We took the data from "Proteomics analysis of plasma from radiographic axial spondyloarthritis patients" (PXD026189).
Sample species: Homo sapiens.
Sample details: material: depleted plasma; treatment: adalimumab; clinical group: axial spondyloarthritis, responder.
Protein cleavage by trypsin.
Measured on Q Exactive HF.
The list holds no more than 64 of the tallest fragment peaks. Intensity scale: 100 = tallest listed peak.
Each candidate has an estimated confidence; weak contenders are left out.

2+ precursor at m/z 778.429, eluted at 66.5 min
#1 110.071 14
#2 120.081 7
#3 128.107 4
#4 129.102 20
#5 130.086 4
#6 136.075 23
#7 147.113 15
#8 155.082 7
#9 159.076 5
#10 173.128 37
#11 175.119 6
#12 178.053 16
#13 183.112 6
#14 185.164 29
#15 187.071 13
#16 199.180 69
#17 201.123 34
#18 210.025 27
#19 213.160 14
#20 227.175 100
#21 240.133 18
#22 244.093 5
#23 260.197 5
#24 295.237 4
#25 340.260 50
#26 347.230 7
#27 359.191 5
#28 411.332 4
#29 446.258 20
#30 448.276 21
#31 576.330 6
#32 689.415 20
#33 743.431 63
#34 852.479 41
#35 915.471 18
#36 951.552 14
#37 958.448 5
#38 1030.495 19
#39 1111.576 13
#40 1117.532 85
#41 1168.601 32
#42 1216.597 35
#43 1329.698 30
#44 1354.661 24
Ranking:
1) IILVSDGDPTVGELK - 99%
PTMs: none
Elemental formula: C69H118N16O24
Calculated monoisotopic mass: 1554.8505 Da
Intensity explained: 68%
Cleavages seen: 9 of 14
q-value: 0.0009
Taxon: Homo sapiens
Specificity: one end was not made by the enzyme
Peak assignments: {"129.102": "y1-H2O", "130.086": "y1-NH3", "147.113": "y1", "159.076": "internal GE-CO", "173.128": "internal TV-CO", "183.112": "internal TV-H2O", "185.164": "internal LV-CO", "187.071": "internal GE", "199.180": "a2", "201.123": "internal TV", "213.160": "internal LV", "227.175": "b2", "260.197": "y2", "340.260": "b3", "446.258": "y4", "743.431": "y7", "915.471": "y9", "1030.495": "y10", "1117.532": "y11", "1216.597": "y12", "1329.698": "y13"}